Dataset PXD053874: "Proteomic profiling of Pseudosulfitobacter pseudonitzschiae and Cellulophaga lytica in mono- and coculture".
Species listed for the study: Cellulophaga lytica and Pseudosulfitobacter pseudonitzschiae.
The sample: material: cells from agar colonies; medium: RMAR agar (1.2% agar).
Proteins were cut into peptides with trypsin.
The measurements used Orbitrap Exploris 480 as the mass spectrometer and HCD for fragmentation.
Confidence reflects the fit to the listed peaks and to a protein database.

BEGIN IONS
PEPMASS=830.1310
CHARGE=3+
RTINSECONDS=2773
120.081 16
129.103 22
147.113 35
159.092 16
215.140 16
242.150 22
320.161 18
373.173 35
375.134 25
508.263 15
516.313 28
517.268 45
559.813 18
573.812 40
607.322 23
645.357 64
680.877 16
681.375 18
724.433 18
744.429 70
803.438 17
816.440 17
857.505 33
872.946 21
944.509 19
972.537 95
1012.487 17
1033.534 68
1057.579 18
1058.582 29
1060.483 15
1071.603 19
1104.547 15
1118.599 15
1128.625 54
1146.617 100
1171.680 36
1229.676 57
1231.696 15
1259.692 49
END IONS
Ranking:
1. LQVEHPVTELITGVDLVEQQIK (prob. 0.99)
Modified residues: none
Mass error: +5.1 ppm
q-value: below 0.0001
Protein match: Pyruvate carboxylase (Celly_2420, F0RHH1)
Protein positions: 292-313
Species: Cellulophaga lytica
Precursor neutral mass: 2487.371 Da
Residues whose order the peaks leave open: L1-Q2, V3-H5, P6-V7, T8-E9, Q19-I21
Peak assignments: y1-18 at 129.10, y1 at 147.11, int(IT) at 215.14, b2 at 242.15, int(TGVD) at 373.17, b9-18^2+ at 508.26, y4 at 516.31, b9^2+ at 517.27, b10^2+ at 573.81, b5 at 607.32, y5 at 645.36, b12^2+ at 680.88, b12^2+ isotope at 681.38, y6 at 744.43, b7 at 803.44, b15^2+ at 816.44, y7 at 857.51, y8 at 972.54, b9 at 1033.53, y9 at 1071.60, y10 at 1128.63, b10 at 1146.62, y11 at 1229.68, b11 at 1259.69